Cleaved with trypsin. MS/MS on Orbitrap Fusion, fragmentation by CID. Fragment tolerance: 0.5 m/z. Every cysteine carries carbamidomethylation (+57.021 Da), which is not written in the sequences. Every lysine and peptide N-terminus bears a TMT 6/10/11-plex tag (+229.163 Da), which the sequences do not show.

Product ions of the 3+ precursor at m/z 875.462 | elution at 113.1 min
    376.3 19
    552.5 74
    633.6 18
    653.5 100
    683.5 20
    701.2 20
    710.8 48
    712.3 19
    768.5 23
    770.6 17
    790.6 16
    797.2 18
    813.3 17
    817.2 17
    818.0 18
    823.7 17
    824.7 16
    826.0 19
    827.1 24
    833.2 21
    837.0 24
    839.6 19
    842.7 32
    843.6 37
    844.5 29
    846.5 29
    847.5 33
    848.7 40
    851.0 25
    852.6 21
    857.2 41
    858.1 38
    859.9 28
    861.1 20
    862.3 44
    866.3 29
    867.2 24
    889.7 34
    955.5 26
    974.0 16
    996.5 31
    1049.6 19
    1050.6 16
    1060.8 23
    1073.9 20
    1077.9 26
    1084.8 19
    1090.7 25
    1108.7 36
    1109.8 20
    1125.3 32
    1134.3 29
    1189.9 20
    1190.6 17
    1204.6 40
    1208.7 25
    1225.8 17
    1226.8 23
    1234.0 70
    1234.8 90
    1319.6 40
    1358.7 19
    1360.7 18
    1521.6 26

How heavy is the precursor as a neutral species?
The value is 2623.364 Da, the product of (m/z − 1.00728) and 3.

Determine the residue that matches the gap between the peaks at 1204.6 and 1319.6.
Gap of 115.0 observed, consistent with residue mass 115.0 for aspartate (D).

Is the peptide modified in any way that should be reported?
Negative.

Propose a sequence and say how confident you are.
- QLTCDLEDDSDKLQEK, firm

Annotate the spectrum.
y1 376.3, y3 633.6, y5^2 552.5, y7^2 653.5, y8^2 710.8, y9^2 768.5, y10^2 833.2, y11^2 889.7, y14^2 1077.9, y15^2 1134.3, b5 847.5, b8 1204.6, b9 1319.6, b11 1521.6, b13^2 996.5, b14^2 1060.8, b15^2 1125.3

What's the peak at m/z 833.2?
m/z 833.2 represents y10^2, namely the last 10 residues (EDDSDKLQEK), charge 2+.

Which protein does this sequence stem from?
MAX gene-associated protein (MGA, Q8IWI9), residues 1292 to 1307.

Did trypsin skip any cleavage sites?
Total missed: 1 (after K12).